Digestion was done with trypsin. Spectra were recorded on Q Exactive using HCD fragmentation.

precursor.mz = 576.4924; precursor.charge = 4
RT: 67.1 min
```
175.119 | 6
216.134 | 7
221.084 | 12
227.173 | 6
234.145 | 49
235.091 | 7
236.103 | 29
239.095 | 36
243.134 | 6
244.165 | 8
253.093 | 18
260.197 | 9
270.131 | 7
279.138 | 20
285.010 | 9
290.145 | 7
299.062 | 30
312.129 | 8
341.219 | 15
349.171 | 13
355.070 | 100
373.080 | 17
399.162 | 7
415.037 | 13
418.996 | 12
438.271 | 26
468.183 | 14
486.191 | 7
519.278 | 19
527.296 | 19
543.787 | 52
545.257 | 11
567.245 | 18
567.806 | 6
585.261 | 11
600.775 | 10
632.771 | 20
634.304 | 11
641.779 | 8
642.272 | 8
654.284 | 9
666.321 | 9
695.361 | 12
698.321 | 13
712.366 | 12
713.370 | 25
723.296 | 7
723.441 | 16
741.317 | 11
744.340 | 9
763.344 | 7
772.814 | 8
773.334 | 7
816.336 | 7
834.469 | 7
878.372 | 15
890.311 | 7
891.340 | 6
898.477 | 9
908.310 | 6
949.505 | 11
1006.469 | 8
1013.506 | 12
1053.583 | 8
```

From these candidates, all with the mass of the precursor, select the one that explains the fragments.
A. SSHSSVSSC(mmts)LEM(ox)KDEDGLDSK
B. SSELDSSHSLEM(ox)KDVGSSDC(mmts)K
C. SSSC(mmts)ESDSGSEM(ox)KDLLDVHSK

A = SSHSSVSSC(mmts)LEM(ox)KDEDGLDSK. b and y ions with a match: 16 for A, 0 for B and 1 for C.

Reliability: high, 99%
Ion assignments: {"y2": 234.145, "y11-H2O(2+)": 632.771, "y5": 519.278, "b6-H2O": 567.245, "y8": 878.372, "b5-H2O": 468.183, "y3": 349.171, "y12(2+)": 698.321, "y6": 634.304, "b8-H2O": 741.317, "b6": 585.261, "y12-CH4SO(2+)": 666.321, "b7-H2O": 654.284, "y11(2+)": 641.779, "b3": 312.129, "y13(2+)": 772.814, "y9": 1006.469, "b9-H2O": 890.311, "b5": 486.191, "y7": 763.344, "y14(2+)": 816.336, "y2-H2O": 216.134, "b4": 399.162, "b9": 908.310}